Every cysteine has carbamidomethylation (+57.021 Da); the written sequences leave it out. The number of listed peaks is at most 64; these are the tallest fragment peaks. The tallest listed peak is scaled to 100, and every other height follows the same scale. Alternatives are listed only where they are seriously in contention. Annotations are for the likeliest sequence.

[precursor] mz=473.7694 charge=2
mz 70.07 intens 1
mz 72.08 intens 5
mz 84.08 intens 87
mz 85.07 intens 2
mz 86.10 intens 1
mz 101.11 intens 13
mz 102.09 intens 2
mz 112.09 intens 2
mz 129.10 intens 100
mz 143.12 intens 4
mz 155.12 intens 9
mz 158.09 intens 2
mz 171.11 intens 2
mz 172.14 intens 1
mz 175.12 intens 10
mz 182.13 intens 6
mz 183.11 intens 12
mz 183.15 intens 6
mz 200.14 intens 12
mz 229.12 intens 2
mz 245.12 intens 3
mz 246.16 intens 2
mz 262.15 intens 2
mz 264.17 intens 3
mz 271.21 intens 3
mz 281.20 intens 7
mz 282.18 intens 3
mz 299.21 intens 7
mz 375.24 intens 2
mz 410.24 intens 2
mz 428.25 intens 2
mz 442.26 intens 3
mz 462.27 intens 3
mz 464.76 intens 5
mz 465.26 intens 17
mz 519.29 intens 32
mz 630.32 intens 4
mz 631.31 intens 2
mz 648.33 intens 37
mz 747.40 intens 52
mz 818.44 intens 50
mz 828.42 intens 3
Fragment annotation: 175.12 = y(1) +R | 262.15 = y(2) +S | 375.24 = y(3) +L | 462.27 = y(4) +S | 519.29 = y(5) +G | 648.33 = y(6) +E | 747.40 = y(7) +V | 818.44 = y(8) +A | 200.14 = b(2) +KA | 299.21 = b(3) +V | 428.25 = b(4) +E | 158.09 = y(1)-NH3 | 245.12 = y(2)-NH3 | 630.32 = y(6)-H2O | 631.31 = y(6)-NH3 | 182.13 = b(2)-H2O | 183.11 = b(2)-NH3 | 281.20 = b(3)-H2O | 282.18 = b(3)-NH3 | 410.24 = b(4)-H2O | 101.11 = a(1) | 172.14 = a(2) | 271.21 = a(3) | 464.76 = precursor-H2O++ | 465.26 = precursor-NH3++ | 143.12 = internal AV-CO | 171.11 = internal AV | 229.12 = internal VE | 72.08 = V immonium | 84.08 = K-NH3 immonium | 86.10 = L/I immonium | 112.09 = R-NH3 immonium
Top hit: KAVEGSLSR [secure]
Calculated mass: 945.5243 Da
Precursor mass error: -0.1 ppm
Matched intensity: 75%
Backbone bonds with an ion: 8 of 8
Protein's organism: Frankia alni
Measured neutral mass: 945.524 Da

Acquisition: Sample origin: Frankia alni ACN14a. Sample details: strain: ACN14a. Proteolytic enzyme: trypsin. Instrument for these spectra: Q Exactive.